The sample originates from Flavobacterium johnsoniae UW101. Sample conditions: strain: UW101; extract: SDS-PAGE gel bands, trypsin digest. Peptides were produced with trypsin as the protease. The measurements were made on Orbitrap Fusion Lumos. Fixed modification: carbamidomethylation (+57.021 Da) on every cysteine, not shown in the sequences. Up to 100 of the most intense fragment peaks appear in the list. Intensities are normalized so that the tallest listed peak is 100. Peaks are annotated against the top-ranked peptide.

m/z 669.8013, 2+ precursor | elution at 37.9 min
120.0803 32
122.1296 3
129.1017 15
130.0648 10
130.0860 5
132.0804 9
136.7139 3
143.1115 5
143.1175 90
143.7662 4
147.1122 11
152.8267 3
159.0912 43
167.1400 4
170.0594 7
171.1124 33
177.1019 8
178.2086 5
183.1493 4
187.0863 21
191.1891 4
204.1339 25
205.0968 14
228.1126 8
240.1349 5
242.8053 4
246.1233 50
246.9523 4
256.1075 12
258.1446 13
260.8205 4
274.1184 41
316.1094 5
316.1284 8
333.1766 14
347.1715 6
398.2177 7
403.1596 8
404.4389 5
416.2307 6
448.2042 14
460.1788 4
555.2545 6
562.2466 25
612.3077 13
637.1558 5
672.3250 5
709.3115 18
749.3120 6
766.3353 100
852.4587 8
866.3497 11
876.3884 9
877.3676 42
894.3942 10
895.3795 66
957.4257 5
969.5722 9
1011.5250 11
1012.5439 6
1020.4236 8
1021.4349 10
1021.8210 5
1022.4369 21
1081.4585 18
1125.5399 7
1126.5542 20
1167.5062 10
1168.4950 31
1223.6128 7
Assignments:
147.1122 y1
204.1339 y2
333.1766 y3
448.2042 y4
562.2466 y5
709.3115 y6
766.3353 y7
895.3795 y8
1081.4585 y9
1168.4950 y10
171.1124 b2
258.1446 b3
129.1017 y1-H2O
130.0860 y1-NH3
749.3120 y7-NH3
877.3676 y8-H2O
240.1349 b3-H2O
555.2545 b5-H2O
143.1175 a2
177.1019 GF-CO internal
205.0968 GF internal
246.1233 SW-CO internal
256.1075 SW-H2O internal
274.1184 SW internal
316.1284 WQ(deam) internal
403.1596 SWQ(deam) internal
460.1788 SWQ(deam)G internal
120.0803 F immonium
159.0912 W immonium
Peptide: GISWQ(deam)GFNDEGK, fairly confident, 95%
Chemical formula: C59H83N15O21
Theoretical neutral mass: 1337.5888 Da
Mass error: -0.6 ppm
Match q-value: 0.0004
Organism: Flavobacterium johnsoniae
Measured neutral mass: 1337.588 Da
Residues the ladder does not order: G1-I2